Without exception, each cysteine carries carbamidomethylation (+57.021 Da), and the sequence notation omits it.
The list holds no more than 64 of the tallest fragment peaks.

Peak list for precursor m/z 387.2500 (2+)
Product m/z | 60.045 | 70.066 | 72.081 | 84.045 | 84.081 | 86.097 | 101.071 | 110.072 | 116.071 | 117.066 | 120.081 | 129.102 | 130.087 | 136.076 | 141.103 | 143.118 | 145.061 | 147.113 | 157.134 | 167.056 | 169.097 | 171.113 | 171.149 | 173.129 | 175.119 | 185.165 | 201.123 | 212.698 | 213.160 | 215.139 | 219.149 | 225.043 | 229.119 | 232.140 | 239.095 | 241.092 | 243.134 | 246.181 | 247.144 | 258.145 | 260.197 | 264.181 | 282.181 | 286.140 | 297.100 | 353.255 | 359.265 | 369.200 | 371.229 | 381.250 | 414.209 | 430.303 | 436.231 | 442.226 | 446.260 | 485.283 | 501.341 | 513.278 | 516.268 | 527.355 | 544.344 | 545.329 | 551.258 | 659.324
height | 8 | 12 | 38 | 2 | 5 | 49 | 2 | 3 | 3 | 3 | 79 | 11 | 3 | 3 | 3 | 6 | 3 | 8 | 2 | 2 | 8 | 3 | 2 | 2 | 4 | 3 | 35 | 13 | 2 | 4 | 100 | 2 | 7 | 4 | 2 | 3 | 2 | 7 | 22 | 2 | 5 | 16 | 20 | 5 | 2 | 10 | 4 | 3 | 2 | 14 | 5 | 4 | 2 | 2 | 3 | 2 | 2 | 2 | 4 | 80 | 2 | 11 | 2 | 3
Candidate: FVPALVK
Confidence in the match: 98%
Mods: none
Molecular formula: C39H64N8O8
Calculated monoisotopic mass: 772.4847 Da
Share of listed intensity explained: 72%
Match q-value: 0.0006
Species: Cryptococcus neoformans
Observed mass: 772.485 Da
Order not shown by the fragments: F1-V2
Ion assignments: 70.07 -> immonium P, 72.08 -> immonium V, 84.08 -> immonium K-17, 86.10 -> immonium L/I, 120.08 -> immonium F, 129.10 -> y1-18, 130.09 -> y1-17, 141.10 -> PA-28 internal, 147.11 -> y1, 169.10 -> PA internal, 185.17 -> LV-28 internal, 213.16 -> LV internal, 219.15 -> a2, 246.18 -> y2, 247.14 -> b2, 264.18 -> y5(2+), 282.18 -> PAL internal, 359.27 -> y3, 381.25 -> VPAL internal, 430.30 -> y4, 527.36 -> y5

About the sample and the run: Species of origin: Cryptococcus neoformans VNI. The sample: strain: clinical isolate 2807 (VNI); material: cytoplasmic protein extract of yeast cells; medium: minimal medium. Digestion was done with trypsin. The peptides were measured on Q Exactive HF.